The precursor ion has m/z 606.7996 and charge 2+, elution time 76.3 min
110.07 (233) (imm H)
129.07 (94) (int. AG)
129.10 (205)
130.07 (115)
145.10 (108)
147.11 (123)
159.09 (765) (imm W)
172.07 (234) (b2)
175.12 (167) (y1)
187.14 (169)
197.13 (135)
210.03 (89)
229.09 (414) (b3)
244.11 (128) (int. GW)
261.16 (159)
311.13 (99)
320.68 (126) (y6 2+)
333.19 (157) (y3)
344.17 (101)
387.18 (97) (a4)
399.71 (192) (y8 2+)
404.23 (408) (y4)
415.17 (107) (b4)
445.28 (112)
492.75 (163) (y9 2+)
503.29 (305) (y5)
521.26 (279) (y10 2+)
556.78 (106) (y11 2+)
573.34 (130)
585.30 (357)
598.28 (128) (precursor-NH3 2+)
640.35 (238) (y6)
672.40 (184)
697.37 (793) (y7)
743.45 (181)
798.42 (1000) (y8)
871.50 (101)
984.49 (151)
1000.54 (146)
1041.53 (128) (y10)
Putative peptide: (+43.01)-GAGWTGHVAGTR (0.99)
Intensity explained: 70%; Bond coverage: 10 of 11; Taxon: Homo sapiens; Observed mass: 1211.585 Da; Stretches of unproven order: G10-T11

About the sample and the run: The origin of the sample is Homo sapiens. The sample: material: cell line; strain: SNU119. The proteins underwent trypsin digestion. Acquired with HCD fragmentation.